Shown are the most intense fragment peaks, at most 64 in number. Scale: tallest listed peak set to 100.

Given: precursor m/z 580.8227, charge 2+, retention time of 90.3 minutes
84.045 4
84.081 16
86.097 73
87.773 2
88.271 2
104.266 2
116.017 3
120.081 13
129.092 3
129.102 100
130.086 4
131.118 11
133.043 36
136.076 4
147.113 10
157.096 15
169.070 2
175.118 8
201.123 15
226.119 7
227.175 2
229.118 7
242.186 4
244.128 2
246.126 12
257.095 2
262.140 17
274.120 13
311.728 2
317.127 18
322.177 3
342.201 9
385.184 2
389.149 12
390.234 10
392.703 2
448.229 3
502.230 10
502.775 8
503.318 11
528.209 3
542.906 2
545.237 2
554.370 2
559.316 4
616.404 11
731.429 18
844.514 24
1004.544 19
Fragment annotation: y1 +K at 147.113 | y2 +D at 262.140 | y3 +K at 390.234 | y4 +L at 503.318 | y5 +I at 616.404 | y6 +D at 731.429 | y7 +L at 844.514 | y8 +C[Carbamidomethyl] at 1004.544 | y8 2+ at 502.775 | b1 +[Carbamyl]-I at 157.096 | b2 +C[Carbamidomethyl] at 317.127 | b4 +LD at 545.237 | y1-NH3 at 130.086 | y2-H2O at 244.128 | a1 at 129.102 | int(LD-CO) at 201.123 | int(IL) at 227.175 | int(LD) at 229.118 | int(LK) at 242.186 | int(C[Carbamidomethyl]L-CO) at 246.126 | int(C[Carbamidomethyl]L) at 274.120 | int(LDI) at 342.201 | int(C[Carbamidomethyl]LD) at 389.149 | int(C[Carbamidomethyl]LDI) at 502.230 | imm. K-NH3 at 84.081 | imm. L/I at 86.097 | imm. C(cam) at 133.043
Call: [Carbamyl]-IC[Carbamidomethyl]LDILKDK 0.99
Mass error: +3.2 ppm | Intensity explained: 85% | Protein match: Ubiquitin-conjugating enzyme E2 N (UBE2N, P61088) | Species: Homo sapiens | Neutral mass: 1159.631 Da | Stretches of unproven order: none

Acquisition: In terms of species, the sample is from Homo sapiens. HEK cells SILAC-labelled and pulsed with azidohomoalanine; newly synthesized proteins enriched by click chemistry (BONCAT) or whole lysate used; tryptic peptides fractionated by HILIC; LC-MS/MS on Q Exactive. Recorded for this sample: material: cultured cells; fraction: HILIC fraction 10. Protein cleavage by trypsin. Fragmentation type: HCD.